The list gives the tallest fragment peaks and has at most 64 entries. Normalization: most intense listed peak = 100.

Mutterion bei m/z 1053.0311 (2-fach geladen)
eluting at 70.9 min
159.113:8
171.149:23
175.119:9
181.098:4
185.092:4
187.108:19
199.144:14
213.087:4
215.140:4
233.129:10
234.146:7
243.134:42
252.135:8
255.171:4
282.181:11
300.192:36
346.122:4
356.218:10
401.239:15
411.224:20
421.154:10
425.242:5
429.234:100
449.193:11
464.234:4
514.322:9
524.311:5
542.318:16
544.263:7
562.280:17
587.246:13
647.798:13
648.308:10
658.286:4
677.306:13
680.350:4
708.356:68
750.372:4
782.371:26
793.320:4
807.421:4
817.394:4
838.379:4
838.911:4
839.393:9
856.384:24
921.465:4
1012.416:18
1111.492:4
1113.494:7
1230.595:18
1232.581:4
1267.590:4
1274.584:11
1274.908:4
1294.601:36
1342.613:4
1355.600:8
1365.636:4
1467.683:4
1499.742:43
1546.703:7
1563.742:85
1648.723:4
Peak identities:
234.146 y2 +SK
464.234 y4 +TE
708.356 y6 +PF
807.421 y7 +V
921.465 y8 +N
1294.601 y11 +PM[Oxidation]E
647.798 y11²⁺
1365.636 y12 +A
1563.742 y14 +PT
782.371 y14²⁺
838.911 y15²⁺ +I
187.108 b2 +SV
300.192 b3 +I
429.234 b4 +E
542.318 b5 +I
1230.595 y11-CH4SO
1499.742 y14-CH4SO
1546.703 y14-NH3
750.372 y14-CH4SO²⁺
282.181 b3-H2O
411.224 b4-H2O
524.311 b5-H2O
159.113 a2
401.239 a4
514.322 a5
215.140 int. IE-CO
243.134 int. IE
356.218 int. IEI
587.246 int. PM[Oxidation]ENV
Possible sequences:
1) SVIEIPTAPM[Oxidation]ENVPFTESK | secure, 99%
Modified residues: oxidation on M10
Chemical formula: C93H149N21O32S
Calculated mass: 2104.0398 Da
Mass error: +3.7 ppm
Bonds covered: 11 of 18
Source protein: Ankyrin-2 (ANK2, Q01484)
Protein positions: 3283-3301
Organism: Homo sapiens
Order not fixed by the main ion series: S1-V2, P6-T7, P9-E11, P14-F15, T16-E17, S18-K19

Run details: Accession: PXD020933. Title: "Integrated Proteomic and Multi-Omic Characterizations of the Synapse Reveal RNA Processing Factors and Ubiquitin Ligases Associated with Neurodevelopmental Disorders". Species listed for the study: Homo sapiens and Mus musculus. PSD fractionation (sucrose/Triton/deoxycholate) or antibody immunoprecipitation from cortex lysate; SDS-PAGE, gel slices trypsin-digested, peptides extracted, stage-tip desalting; nanoLC (EASY-nLC1200) on Q Exactive Plus Orbitrap. Sample details: strain: hiPSC-derived induced neurons; material: induced neurons; time: 3 weeks; extract: postsynaptic density fraction. Peptides were produced with trypsin as the protease. Frag. method: HCD.